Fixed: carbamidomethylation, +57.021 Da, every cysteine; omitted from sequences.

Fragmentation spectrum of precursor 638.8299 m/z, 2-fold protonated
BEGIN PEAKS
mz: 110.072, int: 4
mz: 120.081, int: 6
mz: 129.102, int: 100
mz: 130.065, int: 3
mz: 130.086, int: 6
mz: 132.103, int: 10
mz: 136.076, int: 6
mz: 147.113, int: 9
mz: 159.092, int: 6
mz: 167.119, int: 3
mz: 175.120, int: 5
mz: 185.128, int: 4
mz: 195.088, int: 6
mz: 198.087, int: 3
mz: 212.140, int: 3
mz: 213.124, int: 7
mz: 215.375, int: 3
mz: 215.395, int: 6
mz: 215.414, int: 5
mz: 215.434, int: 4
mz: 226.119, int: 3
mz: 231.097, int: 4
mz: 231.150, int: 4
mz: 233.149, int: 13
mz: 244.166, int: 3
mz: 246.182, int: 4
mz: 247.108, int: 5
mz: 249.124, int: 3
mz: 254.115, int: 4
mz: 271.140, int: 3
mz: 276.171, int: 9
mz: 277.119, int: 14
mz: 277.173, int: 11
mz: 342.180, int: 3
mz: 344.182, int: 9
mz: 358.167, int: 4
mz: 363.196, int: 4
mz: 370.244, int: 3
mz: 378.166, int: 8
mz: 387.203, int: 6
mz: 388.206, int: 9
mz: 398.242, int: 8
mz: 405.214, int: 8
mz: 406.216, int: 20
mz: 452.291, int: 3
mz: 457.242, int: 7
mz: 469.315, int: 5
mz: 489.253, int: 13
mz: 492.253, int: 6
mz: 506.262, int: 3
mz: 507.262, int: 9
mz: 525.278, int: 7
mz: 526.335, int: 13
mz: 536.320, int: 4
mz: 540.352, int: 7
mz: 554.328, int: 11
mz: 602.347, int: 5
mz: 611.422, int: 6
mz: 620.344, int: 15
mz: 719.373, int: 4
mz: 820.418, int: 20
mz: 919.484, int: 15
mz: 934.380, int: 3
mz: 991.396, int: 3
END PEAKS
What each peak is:
mz,ion
147.113,y1
246.182,y2
719.373,y6
820.418,y7
919.484,y8
358.167,b3
457.242,b4
129.102,y1-H2O
130.086,y1-NH3
271.140,b5-NH3++
159.092,Imm-W
Ranked matches:
1. NDKVTTGEWVK [highly likely]
Mods: none | Precursor error: -0.5 ppm | Intensity explained: 34% | Cleavages seen: 5 of 10 | Source protein: Elongation factor Ts, mitochondrial (LOC100836461, I1HXX8) | Organism: Brachypodium distachyon

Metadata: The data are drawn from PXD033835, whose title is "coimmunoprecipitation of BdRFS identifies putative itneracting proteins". The sample was taken from Brachypodium distachyon. Sample details: material: leaf; health: healthy; extract: co-immunoprecipitation eluate, in-gel trypsin digest. Cleaved with trypsin. Run on Q Exactive HF. Charge deconvolution was applied to those fragments whose charge was readable.